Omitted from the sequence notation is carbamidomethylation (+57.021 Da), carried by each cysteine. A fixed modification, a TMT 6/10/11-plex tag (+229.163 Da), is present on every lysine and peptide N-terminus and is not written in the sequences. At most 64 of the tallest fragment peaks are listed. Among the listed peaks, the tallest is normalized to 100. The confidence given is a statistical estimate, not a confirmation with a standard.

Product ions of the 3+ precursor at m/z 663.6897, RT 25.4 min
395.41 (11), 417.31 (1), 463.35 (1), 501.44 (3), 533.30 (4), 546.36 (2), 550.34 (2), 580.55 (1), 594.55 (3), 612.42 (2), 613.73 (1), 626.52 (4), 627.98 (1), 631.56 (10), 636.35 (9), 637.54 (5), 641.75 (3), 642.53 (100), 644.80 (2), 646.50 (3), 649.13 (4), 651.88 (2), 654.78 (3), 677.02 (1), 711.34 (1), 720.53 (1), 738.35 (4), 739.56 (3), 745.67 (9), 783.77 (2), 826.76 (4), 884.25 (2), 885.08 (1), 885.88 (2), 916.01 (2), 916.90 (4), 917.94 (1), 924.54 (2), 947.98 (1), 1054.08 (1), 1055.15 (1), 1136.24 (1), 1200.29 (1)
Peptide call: KSDM(ox)EWTSSSK, probability 99%
Mods: oxidation on M4
Theoretical neutral mass: 1988.0493 Da
Error: -1.0 ppm
Share of listed intensity explained: 11%
Bonds covered: 3 of 10
Source protein: Helicase-like transcription factor (HLTF, Q14527)
Location: 824-834
Organism: Homo sapiens
Neutral mass: 1988.047 Da
Residues the ladder does not order: K1-D3, M4-E5, T7-K11
Fragment ions: y5 (738.35), y6 (924.54), b3²⁺ (395.41), b6²⁺ (626.52), a2 (646.50)

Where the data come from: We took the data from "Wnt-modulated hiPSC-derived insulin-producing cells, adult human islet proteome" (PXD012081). The specimen is from Homo sapiens. Recorded for this sample: run type: fraction series; material: hiPSC-derived pancreatic endocrine cells and adult pancreatic islets (mixed in TMT pool); extract: basic pH reversed-phase peptide fraction. Protease: trypsin. Spectra from Orbitrap Fusion, fragmentation method CID. The fragment scans are low resolution (about ±0.5 m/z).